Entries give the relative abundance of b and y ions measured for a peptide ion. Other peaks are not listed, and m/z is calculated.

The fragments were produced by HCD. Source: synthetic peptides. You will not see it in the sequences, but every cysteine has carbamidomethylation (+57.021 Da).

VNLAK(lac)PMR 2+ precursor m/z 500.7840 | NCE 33
175.119 ; intensité 0.23 "y1" / 214.119 ; intensité 0.64 "b2" / 302.168 ; intensité 0.04 "y4 2+" /
306.159 ; intensité 0.02 "y2" / 327.203 ; intensité 0.13 "b3" / 337.686 ; intensité 0.02 "y5 2+" /
394.228 ; intensité 0.04 "y6 2+" / 398.240 ; intensité 0.03 "b4" / 403.212 ; intensité 0.57 "y3" /
603.328 ; intensité 0.62 "y4" / 674.365 ; intensité 1.00 "y5" / 787.449 ; intensité 0.78 "y6" /
901.492 ; intensité 0.32 "y7"

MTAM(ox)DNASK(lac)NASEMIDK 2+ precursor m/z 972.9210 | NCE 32
147.113 ; intensité 0.42 "y1" / 233.095 ; intensité 0.15 "b2" / 262.140 ; intensité 1.00 "y2" /
304.133 ; intensité 0.30 "b3" / 375.224 ; intensité 0.47 "y3" / 451.168 ; intensité 0.26 "b4" /
506.264 ; intensité 0.28 "y4" / 566.195 ; intensité 0.14 "b5" / 635.307 ; intensité 0.22 "y5" /
680.238 ; intensité 0.03 "b6" / 690.327 ; intensité 0.02 "y12 2+" / 722.339 ; intensité 0.61 "y6" /
751.275 ; intensité 0.11 "b7" / 793.376 ; intensité 0.31 "y7" / 838.307 ; intensité 0.03 "b8" /
907.401 ; intensité 0.94 "y16 2+" / 907.419 ; intensité 0.94 "y8" / 1038.423 ; intensité 0.03 "b9" /
1107.535 ; intensité 0.26 "y9" / 1194.567 ; intensité 1.00 "y10" / 1265.604 ; intensité 0.30 "y11" /
1379.647 ; intensité 0.22 "y12" / 1494.674 ; intensité 0.31 "y13" / 1641.709 ; intensité 0.03 "y14"

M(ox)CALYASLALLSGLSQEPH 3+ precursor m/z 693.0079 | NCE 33
156.077 ; intensité 0.27 "y1" / 253.130 ; intensité 1.00 "y2" / 355.677 ; intensité 0.01 "y6 2+" /
382.172 ; intensité 0.11 "y3" / 510.231 ; intensité 0.07 "y4" / 597.263 ; intensité 0.35 "y5" /
710.347 ; intensité 0.11 "y6" / 767.368 ; intensité 0.35 "y7" / 854.400 ; intensité 0.55 "y8" /
967.484 ; intensité 0.19 "y9" / 1080.568 ; intensité 0.05 "y10" / 1151.605 ; intensité 0.03 "y11"

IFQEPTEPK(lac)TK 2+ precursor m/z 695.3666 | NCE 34
147.113 ; intensité 0.06 "y1" / 248.160 ; intensité 0.03 "y2" / 261.160 ; intensité 0.16 "b2" /
389.218 ; intensité 0.17 "b3" / 436.740 ; intensité 0.17 "y7 2+" / 448.277 ; intensité 0.03 "y3" /
518.261 ; intensité 0.06 "b4" / 545.329 ; intensité 0.75 "y4" / 565.290 ; intensité 0.01 "y9 2+" /
674.372 ; intensité 0.06 "y5" / 775.420 ; intensité 0.08 "y6" / 872.472 ; intensité 1.00 "y7" /
1001.515 ; intensité 0.22 "y8" / 1129.573 ; intensité 0.10 "y9" / 1276.642 ; intensité 0.03 "y10"

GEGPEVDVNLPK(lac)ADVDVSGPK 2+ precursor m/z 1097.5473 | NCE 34
147.113 ; intensité 0.04 "y1" / 187.071 ; intensité 0.03 "b2" / 244.093 ; intensité 0.03 "b3" /
244.166 ; intensité 0.04 "y2" / 301.187 ; intensité 0.08 "y3" / 341.146 ; intensité 0.04 "b4" /
388.219 ; intensité 0.08 "y4" / 470.188 ; intensité 0.02 "b5" / 487.287 ; intensité 0.17 "y5" /
569.257 ; intensité 0.04 "b6" / 592.812 ; intensité 0.02 "y11 2+" / 602.314 ; intensité 0.11 "y6" /
684.284 ; intensité 0.03 "b7" / 701.383 ; intensité 0.09 "y7" / 783.352 ; intensité 0.05 "b8" /
816.410 ; intensité 0.08 "y8" / 854.407 ; intensité 0.05 "b16 2+" / 887.447 ; intensité 0.15 "y9" /
1004.515 ; intensité 0.03 "y19 2+" / 1010.479 ; intensité 0.05 "b10" / 1087.563 ; intensité 0.05 "y10" /
1184.616 ; intensité 1.00 "y11" / 1297.700 ; intensité 0.14 "y12" / 1411.743 ; intensité 0.23 "y13" /
1510.811 ; intensité 0.10 "y14" / 1625.838 ; intensité 0.14 "y15"

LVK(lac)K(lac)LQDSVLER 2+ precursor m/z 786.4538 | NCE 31
175.119 ; intensité 0.37 "y1" / 213.160 ; intensité 0.12 "b2" / 304.162 ; intensité 0.14 "y2" /
413.276 ; intensité 0.46 "b3" / 417.246 ; intensité 0.22 "y3" / 480.261 ; intensité 0.02 "y8 2+" /
516.314 ; intensité 0.12 "y4" / 580.320 ; intensité 0.01 "y9 2+" / 603.346 ; intensité 0.40 "y5" /
613.392 ; intensité 0.10 "b4" / 680.378 ; intensité 0.30 "y10 2+" / 718.373 ; intensité 0.27 "y6" /
726.476 ; intensité 0.05 "b5" / 729.912 ; intensité 0.02 "y11 2+" / 846.432 ; intensité 0.61 "y7" /
959.516 ; intensité 1.00 "y8" / 1155.662 ; intensité 0.01 "b9" / 1159.632 ; intensité 0.74 "y9" /
1359.748 ; intensité 0.19 "y10" / 1458.816 ; intensité 0.04 "y11"

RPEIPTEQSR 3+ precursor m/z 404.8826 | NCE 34
175.119 ; intensité 0.62 "y1" / 254.161 ; intensité 0.20 "b2" / 262.151 ; intensité 0.13 "y2" /
347.698 ; intensité 0.05 "b6 2+" / 359.180 ; intensité 0.03 "y6 2+" / 383.204 ; intensité 1.00 "b3" /
390.210 ; intensité 0.21 "y3" / 412.219 ; intensité 0.02 "b7 2+" / 496.288 ; intensité 0.46 "b4" /
519.252 ; intensité 0.21 "y4" / 620.300 ; intensité 0.31 "y5" / 694.388 ; intensité 0.06 "b6" /
717.353 ; intensité 0.17 "y6"